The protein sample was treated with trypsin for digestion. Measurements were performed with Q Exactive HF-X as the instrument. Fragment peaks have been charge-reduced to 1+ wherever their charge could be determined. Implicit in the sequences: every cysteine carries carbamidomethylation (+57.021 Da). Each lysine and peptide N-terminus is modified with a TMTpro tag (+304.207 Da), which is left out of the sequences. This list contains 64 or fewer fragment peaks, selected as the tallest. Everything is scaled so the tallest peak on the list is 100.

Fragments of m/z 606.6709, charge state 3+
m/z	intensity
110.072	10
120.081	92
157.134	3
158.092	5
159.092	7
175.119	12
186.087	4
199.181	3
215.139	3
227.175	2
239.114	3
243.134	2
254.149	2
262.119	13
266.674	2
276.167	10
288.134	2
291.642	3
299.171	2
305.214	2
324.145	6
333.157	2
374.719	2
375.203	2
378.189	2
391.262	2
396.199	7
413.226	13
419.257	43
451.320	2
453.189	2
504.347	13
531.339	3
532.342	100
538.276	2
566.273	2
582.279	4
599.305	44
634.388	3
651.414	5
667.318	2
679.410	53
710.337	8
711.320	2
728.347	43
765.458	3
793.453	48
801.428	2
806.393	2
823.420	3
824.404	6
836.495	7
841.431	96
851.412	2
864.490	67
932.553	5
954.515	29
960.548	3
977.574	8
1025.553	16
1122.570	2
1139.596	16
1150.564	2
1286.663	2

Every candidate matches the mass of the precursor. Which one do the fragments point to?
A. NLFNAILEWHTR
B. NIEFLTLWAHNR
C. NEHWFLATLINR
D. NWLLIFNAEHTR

A, namely NLFNAILEWHTR. Count of matched b and y ions: 16 for A, 4 for B, 2 for C and 4 for D.

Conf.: firm
Fragment ions:
immonium H	110.072
immonium F	120.081
y1-NH3+	158.092
immonium W	159.092
y1+	175.119
internal-NA	186.087
internal-IL-CO	199.181
internal-LE-CO	215.139
internal-IL	227.175
internal-HT	239.114
internal-LE	243.134
internal-FN	262.119
y2+	276.167
y4-NH3++	291.642
internal-NAI	299.171
cleaved tag	305.214
internal-WH	324.145
internal-FNA	333.157
internal-LFN	375.203
a1+	391.262
y3-NH3+	396.199
y3+	413.226
b1+	419.257
internal-EWH	453.189
a2+	504.347
b2+	532.342
internal-LEWH	566.273
y4-NH3+	582.279
y4+	599.305
a3+	651.414
b3+	679.410
y5-H2O+	710.337
y5-NH3+	711.320
y5+	728.347
a4+	765.458
b4+	793.453
y6-H2O+	823.420
y6-NH3+	824.404
a5+	836.495
y6+	841.431
b5+	864.490
y7+	954.515
b6-NH3+	960.548
b6+	977.574
y8+	1025.553
y9-NH3+	1122.570
y9+	1139.596
y10+	1286.663